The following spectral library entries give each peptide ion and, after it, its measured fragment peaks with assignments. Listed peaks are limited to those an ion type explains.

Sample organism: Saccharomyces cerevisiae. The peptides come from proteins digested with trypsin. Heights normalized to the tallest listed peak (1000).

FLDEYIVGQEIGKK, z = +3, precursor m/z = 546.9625
136.076 (296) [immonium Y];
147.113 (124) [y1+];
186.124 (70) [GK internal];
217.083 (122) [DE-CO internal];
229.118 (101) [LD internal];
233.165 (689) [a2+];
245.077 (414) [DE internal];
261.160 (142) [b2+];
293.115 (89) [EY internal];
315.131 (93) [GQE internal];
332.230 (212) [y3+];
358.160 (98) [LDE internal];
376.187 (104) [b3+];
408.141 (587) [DEY internal];
414.200 (69) [VGQE internal];
445.314 (157) [y4+];
505.227 (66) [b4+];
521.226 (234) [LDEY internal];
567.830 (66) [y10++];
574.356 (104) [y5+];
668.292 (117) [b5+];
702.411 (68) [y6+];
742.413 (70) [y7-NH3+];
746.403 (67) [y13++];
759.436 (993) [y7+];
858.503 (1000) [y8+];
971.588 (297) [y9+];
1134.650 (114) [y10+]
Estimated probability: 0.99

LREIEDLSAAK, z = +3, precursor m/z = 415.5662
129.102 (751) [y1-H2O+];
130.086 (278) [y1-NH3+];
147.112 (570) [y1+];
159.076 (192) [SA internal];
200.139 (180) [y2-H2O+];
201.123 (397) [y2-NH3+];
218.149 (406) [y2+];
229.118 (290) [DL internal];
253.165 (285) [b2-NH3+];
270.192 (166) [b2+];
289.187 (321) [y3+];
298.140 (167) [DLS-H2O internal];
316.151 (162) [DLS internal];
358.206 (200) [y4-H2O+];
371.240 (343) [a3+];
376.219 (932) [y4+];
382.212 (106) [b3-NH3+];
399.235 (486) [b3+];
484.325 (344) [a4+];
489.303 (197) [y5+];
512.320 (608) [b4+];
604.331 (257) [y6+];
613.366 (119) [a5+];
641.362 (211) [b5+];
756.389 (1000) [b6+]
Estimated probability: 0.99